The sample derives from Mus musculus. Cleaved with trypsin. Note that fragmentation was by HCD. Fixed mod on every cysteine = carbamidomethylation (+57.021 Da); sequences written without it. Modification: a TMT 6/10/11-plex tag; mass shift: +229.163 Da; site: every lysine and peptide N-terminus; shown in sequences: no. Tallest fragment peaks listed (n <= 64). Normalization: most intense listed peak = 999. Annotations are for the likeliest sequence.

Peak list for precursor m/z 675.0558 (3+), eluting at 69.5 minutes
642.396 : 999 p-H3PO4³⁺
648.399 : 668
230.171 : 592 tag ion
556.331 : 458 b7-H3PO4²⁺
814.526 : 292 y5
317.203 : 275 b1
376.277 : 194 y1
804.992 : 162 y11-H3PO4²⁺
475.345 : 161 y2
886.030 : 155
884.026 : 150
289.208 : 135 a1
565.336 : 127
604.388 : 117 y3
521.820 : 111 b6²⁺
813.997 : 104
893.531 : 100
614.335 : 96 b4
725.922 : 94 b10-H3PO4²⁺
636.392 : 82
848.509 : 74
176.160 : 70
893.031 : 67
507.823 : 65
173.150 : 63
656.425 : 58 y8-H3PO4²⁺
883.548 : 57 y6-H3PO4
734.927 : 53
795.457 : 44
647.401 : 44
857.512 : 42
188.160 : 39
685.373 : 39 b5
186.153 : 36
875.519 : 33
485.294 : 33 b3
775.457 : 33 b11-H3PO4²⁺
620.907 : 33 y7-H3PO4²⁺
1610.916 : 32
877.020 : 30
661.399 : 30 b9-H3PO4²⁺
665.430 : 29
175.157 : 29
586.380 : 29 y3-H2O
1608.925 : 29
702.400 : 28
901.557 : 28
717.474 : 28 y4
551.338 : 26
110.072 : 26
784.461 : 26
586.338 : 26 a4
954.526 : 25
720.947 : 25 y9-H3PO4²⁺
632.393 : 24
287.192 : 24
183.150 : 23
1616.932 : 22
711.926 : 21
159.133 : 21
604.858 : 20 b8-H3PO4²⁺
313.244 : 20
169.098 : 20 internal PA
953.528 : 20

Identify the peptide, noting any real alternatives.
* SPAEAKS[Phospho]PIEVK (confident, 99%)

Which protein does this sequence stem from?
Neurofilament heavy polypeptide (Nefh, P19246), residues 757 to 768.

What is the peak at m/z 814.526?
What appears at m/z 814.526 is y5, namely the last 5 residues (PIEVK), charge 1+.